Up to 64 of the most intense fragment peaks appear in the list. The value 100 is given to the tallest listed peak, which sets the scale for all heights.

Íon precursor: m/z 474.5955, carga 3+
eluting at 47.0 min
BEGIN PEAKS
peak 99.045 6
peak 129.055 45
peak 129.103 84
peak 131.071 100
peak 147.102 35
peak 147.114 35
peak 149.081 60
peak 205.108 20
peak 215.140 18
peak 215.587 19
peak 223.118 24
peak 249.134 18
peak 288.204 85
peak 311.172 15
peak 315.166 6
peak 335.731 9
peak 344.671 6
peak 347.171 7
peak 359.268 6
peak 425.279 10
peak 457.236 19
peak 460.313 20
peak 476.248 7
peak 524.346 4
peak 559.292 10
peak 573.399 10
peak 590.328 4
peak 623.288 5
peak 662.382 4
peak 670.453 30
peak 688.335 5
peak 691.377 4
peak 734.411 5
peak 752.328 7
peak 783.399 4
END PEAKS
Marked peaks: {"y1 +K": 147.11, "y3 +LV": 359.27, "y4 +T": 460.31, "y5 +L": 573.40, "y6 +P": 670.45, "y6^2": 335.73, "b4": 476.25, "b5 +M[+15.9949]": 623.29, "b6 +E": 752.33, "y1-18": 129.10, "b3-18": 311.17, "b5-64": 559.29, "b6-64": 688.34}
Peptide candidates: {"AKEFM[+15.9949]EPLTLVK": "99%"}
Modified residues: oxidation on M5 | Calculated mass: 1420.7636 Da | Explained intensity: 33% | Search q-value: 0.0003 | Protein: Nucleosome assembly protein (PF3D7_0919000, Q8I2W3) | Location: 129-140 | Precursor neutral mass: 1420.765 Da | Order not fixed by the main ion series: A1-F4, L10-V11

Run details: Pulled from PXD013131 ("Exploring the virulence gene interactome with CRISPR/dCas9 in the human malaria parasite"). Sampled organism(s): Plasmodium falciparum 3D7. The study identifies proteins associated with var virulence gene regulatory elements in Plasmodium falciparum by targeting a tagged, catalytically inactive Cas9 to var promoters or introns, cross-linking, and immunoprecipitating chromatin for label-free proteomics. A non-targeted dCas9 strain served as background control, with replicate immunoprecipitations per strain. Sample details: strain: 3D7. Digestion: trypsin. Instrument: Q Exactive HF-X, HCD.